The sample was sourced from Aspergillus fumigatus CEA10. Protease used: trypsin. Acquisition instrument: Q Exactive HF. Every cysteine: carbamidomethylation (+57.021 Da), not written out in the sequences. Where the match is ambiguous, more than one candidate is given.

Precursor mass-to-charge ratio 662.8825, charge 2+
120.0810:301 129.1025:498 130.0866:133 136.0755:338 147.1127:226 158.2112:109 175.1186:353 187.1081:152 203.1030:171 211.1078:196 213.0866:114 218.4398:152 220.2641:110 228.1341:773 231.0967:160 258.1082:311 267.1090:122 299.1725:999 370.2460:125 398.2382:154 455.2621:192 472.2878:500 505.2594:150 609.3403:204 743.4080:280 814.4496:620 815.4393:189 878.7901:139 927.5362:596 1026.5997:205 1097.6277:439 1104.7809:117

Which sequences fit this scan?
VQAVIAAAEPISR [high]

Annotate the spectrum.
175.1186 (y1+), 211.1078 (b2-NH3+), 228.1341 (b2+), 299.1725 (b3+), 370.2460 (a4+), 398.2382 (b4+), 455.2621 (y4-NH3+), 472.2878 (y4+), 743.4080 (y7+), 814.4496 (y8+), 927.5362 (y9+), 1026.5997 (y10+), 1097.6277 (y11+)

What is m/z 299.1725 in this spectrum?
Ion b3+ is the peak at m/z 299.1725: the first 3 residues (VQA), charge 1+.

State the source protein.
Aspartate--tRNA ligase, cytoplasmic (KXV57_003283, A0A229WC52), residues 125 to 137.

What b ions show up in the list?
b2, b3 and b4.

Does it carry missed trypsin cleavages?
Missed cleavages: none.